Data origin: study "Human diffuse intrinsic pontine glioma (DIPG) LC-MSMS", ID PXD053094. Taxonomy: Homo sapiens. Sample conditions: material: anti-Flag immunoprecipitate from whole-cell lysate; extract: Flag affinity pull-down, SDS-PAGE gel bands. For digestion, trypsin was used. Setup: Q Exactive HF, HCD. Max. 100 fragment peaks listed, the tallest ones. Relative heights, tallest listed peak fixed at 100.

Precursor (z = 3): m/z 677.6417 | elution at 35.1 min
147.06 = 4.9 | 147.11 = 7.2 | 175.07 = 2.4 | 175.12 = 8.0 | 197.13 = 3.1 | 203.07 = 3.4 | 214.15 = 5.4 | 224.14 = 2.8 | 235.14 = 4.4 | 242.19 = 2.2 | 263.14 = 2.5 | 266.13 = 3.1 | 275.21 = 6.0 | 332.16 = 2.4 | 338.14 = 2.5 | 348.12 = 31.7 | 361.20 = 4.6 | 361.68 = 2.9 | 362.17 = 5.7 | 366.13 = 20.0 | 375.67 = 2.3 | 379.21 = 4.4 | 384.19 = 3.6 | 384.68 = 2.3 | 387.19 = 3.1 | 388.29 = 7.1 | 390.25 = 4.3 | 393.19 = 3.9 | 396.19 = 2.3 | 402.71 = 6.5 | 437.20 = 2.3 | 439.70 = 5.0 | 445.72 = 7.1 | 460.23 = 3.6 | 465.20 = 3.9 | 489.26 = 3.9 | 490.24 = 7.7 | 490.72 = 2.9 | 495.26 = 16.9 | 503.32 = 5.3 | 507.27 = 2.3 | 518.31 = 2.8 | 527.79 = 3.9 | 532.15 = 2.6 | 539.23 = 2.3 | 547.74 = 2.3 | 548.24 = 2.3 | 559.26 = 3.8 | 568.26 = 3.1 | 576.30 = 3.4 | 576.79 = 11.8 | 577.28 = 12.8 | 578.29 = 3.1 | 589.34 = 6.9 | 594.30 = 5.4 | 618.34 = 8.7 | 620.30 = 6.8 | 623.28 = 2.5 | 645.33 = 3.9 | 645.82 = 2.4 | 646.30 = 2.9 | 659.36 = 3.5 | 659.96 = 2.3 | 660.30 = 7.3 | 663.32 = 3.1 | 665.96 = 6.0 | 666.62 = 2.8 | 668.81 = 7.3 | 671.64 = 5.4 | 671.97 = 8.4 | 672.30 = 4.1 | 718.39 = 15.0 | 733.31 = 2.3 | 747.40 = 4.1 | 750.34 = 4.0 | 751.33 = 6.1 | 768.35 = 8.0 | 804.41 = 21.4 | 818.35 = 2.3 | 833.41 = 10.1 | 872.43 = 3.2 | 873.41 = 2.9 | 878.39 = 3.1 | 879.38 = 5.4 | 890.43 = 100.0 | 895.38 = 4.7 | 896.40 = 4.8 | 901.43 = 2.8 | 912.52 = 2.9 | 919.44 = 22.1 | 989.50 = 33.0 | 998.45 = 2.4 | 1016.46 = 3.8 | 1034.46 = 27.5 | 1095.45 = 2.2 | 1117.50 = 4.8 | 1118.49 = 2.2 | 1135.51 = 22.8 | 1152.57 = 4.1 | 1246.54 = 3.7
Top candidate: QLHQSC[+71.0371]QTDDGEDDLKK 99%
Formula: C81H131N25O34S | Calculated monoisotopic mass: 2029.9011 Da | Error: +1.1 ppm | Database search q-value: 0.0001 | From protein: COP9 signalosome complex subunit 2 (COPS2, P61201) | Residues: 174-190 | Protein's organism: Homo sapiens | Order taken from the database: Q1-L2
Marked peaks: y9 = 1034.46; y10 = 1135.51; y8 = 919.44; y7 = 804.41; b5-NH3 = 577.28; y5 = 618.34; precursor-NH3+++ = 671.97; b6 = 768.35; b4-NH3 = 490.24; y1 = 147.11; y3 = 388.29; y7++ = 402.71; b6-NH3 = 751.33; y2 = 275.21; b5 = 594.30; precursor-H2O+++ = 671.64; b7-NH3 = 879.38; a2 = 214.15; y4 = 503.32; b7-H2O++ = 439.70; y10-H2O = 1117.50; b7 = 896.40; y15++ = 895.38; b3-H2O = 361.20; b3 = 379.21; y6 = 747.40; b6-H2O = 750.34; b4-H2O = 489.26; y10-H2O++ = 559.26; y9-H2O = 1016.46; y11-NH3 = 1246.54; y8++ = 460.23; b5-H2O = 576.30; internal HQ = 266.13; y10++ = 568.26; b7-H2O = 878.39; b8-NH3++ = 490.72; y8-H2O = 901.43; b2-H2O = 224.14; y11-H2O++ = 623.28; b6-H2O++ = 375.67; b9-NH3++ = 548.24; y14-NH3++ = 818.35; b4 = 507.27; b9-H2O++ = 547.74; b6++ = 384.68; y10-NH3 = 1118.49; b9-NH3 = 1095.45; internal LK = 242.19